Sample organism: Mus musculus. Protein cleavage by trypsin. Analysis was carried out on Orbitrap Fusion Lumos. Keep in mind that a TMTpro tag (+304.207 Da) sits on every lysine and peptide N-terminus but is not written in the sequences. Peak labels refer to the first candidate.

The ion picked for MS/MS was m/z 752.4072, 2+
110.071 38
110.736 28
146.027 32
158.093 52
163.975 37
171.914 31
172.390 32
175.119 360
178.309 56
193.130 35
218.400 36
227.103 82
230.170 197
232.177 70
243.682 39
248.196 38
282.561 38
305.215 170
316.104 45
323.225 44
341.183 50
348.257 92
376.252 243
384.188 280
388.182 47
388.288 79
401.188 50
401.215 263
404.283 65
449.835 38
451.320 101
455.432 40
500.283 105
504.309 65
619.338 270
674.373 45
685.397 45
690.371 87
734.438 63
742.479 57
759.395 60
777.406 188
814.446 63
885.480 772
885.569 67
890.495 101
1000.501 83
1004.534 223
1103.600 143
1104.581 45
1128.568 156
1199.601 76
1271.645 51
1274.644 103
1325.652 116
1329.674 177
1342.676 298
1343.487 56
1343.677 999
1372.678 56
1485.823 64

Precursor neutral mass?
1502.800 Da, calculated as (m/z − 1.00728) × 2.

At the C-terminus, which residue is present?
Arginine [R].

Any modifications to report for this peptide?
No, nothing to report.

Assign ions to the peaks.
y1 +R (175.119) | y3 +PE (401.215) | y4 +V (500.283) | y7 +SLN (814.446) | y8 +A (885.480) | y9 +D (1000.501) | y10 +Q (1128.568) | b1 +A (376.252) | b2 +Q (504.309) | b3 +D (619.338) | b4 +A (690.371) | b5 +S (777.406) | b6 +L (890.495) | b7 +N (1004.534) | b8 +V (1103.600) | y1-NH3 (158.093) | y3-NH3 (384.188) | b5-H2O (759.395) | a1 (348.257) | internal-PE (227.103) | tag ion (305.215)

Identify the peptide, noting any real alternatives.
AQDASLNVPER (confidence 99%)

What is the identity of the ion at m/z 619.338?
Peak m/z 619.338 -> b3: the first 3 residues (AQD), charge 1+.

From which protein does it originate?
Myb-binding protein 1A (Mybbp1a, Q7TPV4), residues 431 to 441.